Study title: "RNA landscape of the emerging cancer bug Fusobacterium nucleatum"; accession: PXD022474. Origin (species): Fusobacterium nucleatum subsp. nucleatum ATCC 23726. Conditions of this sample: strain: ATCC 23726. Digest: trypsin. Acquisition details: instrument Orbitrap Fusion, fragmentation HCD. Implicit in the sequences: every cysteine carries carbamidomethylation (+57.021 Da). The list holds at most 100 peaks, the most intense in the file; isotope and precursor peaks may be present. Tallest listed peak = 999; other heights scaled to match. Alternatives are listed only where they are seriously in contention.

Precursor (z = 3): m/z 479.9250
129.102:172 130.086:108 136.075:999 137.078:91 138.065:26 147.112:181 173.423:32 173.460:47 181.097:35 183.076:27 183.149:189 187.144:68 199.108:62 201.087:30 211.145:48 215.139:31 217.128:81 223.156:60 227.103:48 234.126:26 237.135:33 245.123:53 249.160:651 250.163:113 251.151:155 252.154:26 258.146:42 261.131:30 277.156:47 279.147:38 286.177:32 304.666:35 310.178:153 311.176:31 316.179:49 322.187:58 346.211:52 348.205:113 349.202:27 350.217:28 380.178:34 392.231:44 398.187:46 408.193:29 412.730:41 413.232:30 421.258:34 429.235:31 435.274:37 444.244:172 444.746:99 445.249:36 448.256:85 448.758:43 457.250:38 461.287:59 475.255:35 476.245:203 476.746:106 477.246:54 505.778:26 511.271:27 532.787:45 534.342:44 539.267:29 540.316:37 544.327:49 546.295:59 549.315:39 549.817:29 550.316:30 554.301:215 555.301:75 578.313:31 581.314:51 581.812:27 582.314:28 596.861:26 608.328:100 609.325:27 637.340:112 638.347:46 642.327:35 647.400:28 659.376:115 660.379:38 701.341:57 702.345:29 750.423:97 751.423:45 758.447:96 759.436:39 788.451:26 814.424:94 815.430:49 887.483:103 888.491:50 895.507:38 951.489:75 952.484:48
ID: YIPLHLM[Oxidation]PFYK (confident)
Modified residues: oxidation on M7 | Monoisotopic mass: 1436.7526 Da | Precursor mass error: +0.4 ppm | Matched intensity: 72% | Cleavages seen: 9 of 10 | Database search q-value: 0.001 | Cleavage: one end was not made by the enzyme | Order not fixed by the main ion series: Y1-I2
Annotation:
129.102,y1-H2O
130.086,y1-NH3
136.075,imm. Y
137.078,imm. Y iso1
147.112,y1
183.149,internal IP-CO
211.145,internal IP
223.156,internal LH-CO
249.160,a2
250.163,a2 iso1
251.151,internal LH
252.154,internal LH iso1
261.131,internal LM[Oxidation]
277.156,b2
310.178,y2
346.211,a3
348.205,internal PLH
398.187,internal HLM[Oxidation]
408.193,internal PFY
444.244,y7-CH4SO(2+)
444.746,y7-CH4SO(2+) iso1
445.249,y7-CH4SO(2+) iso2
457.250,y3
461.287,internal IPLH
476.245,y7(2+)
476.746,y7(2+) iso1
477.246,y7(2+) iso2
511.271,internal LHLM[Oxidation]
532.787,y8(2+)
549.315,y9-CH4SO(2+)
549.817,y9-CH4SO(2+) iso1
550.316,y9-CH4SO(2+) iso2
554.301,y4
555.301,y4 iso1
581.314,y9(2+)
581.812,y9(2+) iso1
582.314,y9(2+) iso2
608.328,internal PLHLM[Oxidation]
637.340,b10-H2O(2+)
701.341,y5
702.345,y5 iso1
750.423,y6-CH4SO
751.423,y6-CH4SO iso1
814.424,y6
815.430,y6 iso1
887.483,y7-CH4SO
888.491,y7-CH4SO iso1
951.489,y7
952.484,y7 iso1